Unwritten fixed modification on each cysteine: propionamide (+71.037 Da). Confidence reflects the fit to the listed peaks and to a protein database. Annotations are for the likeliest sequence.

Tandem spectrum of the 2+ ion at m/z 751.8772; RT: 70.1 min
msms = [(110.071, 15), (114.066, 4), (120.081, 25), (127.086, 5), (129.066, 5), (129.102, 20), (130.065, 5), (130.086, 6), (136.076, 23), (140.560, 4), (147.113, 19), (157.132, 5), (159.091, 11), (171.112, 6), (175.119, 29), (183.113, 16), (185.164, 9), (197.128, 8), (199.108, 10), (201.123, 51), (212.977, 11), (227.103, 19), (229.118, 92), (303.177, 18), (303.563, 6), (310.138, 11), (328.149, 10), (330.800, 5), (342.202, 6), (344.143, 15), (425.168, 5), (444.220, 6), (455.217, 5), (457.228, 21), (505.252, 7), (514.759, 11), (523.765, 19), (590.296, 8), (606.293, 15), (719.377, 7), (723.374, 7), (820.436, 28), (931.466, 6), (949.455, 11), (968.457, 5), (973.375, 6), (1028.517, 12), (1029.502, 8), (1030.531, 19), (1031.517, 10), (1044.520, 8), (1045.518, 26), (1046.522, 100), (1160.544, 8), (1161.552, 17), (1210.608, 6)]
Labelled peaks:
m/z 1046.52: y8
m/z 229.12: b2
m/z 201.12: a2
m/z 175.12: y1
m/z 820.44: y6
m/z 457.23: b4
m/z 523.77: y8^2
m/z 227.10: internal PE
m/z 303.18: y2
m/z 1161.55: y9
m/z 344.14: internal DID
m/z 606.29: y4
m/z 1028.52: y8-H2O
m/z 159.09: immonium W
m/z 514.76: y8-H2O^2
m/z 310.14: internal PET-H2O
m/z 949.46: y7
m/z 199.11: internal PE-CO
m/z 328.15: internal PET
m/z 1029.50: y8-NH3
m/z 505.25: y3
m/z 719.38: y5
m/z 931.47: y7-H2O
m/z 342.20: b3
Sequence: LDIDPETITW[Oxidation]QR
Conf.: fairly confident
PTMs: oxidation on W10 | Elemental formula: C66H103N17O23 | Matched intensity: 63% | Cleavages seen: 10 of 11 | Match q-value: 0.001 | Protein match: C-1-tetrahydrofolate synthase, cytoplasmic (MTHFD1, A4FUD0) | Residues: 521-532 | Taxon: Bos taurus

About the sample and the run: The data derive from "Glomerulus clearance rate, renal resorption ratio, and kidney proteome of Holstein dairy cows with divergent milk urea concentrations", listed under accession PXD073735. The specimen is from Bos taurus. Experimental condition: strain: German Holstein; material: kidney cortex and medulla; medium: total mixed ration, 15% crude protein. The protease used was trypsin. Spectra from Q Exactive HF.